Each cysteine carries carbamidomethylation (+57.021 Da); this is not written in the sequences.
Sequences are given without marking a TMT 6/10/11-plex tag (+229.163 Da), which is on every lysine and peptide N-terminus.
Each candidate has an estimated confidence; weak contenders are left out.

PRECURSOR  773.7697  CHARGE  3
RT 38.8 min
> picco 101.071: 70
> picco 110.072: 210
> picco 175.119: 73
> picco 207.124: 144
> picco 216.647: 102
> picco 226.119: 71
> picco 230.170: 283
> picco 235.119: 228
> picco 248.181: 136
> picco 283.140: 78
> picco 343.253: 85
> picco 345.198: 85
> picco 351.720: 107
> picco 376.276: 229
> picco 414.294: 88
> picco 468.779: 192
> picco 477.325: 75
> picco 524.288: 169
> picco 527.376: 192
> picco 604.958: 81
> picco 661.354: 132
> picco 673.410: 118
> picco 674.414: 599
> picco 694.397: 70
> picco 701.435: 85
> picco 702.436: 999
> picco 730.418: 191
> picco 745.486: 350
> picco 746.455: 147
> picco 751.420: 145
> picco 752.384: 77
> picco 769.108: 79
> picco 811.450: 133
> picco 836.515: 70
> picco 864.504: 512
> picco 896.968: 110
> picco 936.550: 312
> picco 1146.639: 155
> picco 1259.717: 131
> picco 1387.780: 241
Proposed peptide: ALLPPGAEGPHGQFVQDK (unlikely); or PLSCLLFCDNHKK (unlikely)
Measured neutral mass: 2318.287 Da
Marked peaks under the best match: imm(Q) 101.071; imm(H) 110.072; intact tag 230.170; y1 376.276; b2 414.294; b3 527.376; y15++ 896.968

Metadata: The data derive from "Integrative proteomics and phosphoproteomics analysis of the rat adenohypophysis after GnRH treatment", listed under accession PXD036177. Derived from Rattus norvegicus. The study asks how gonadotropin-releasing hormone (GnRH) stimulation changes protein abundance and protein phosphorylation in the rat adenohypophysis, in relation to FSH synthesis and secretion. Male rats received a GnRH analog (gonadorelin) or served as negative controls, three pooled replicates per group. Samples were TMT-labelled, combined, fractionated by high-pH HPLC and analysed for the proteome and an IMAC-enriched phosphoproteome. Digestion enzyme: trypsin. Acquisition details: instrument Q Exactive HF, fragmentation HCD.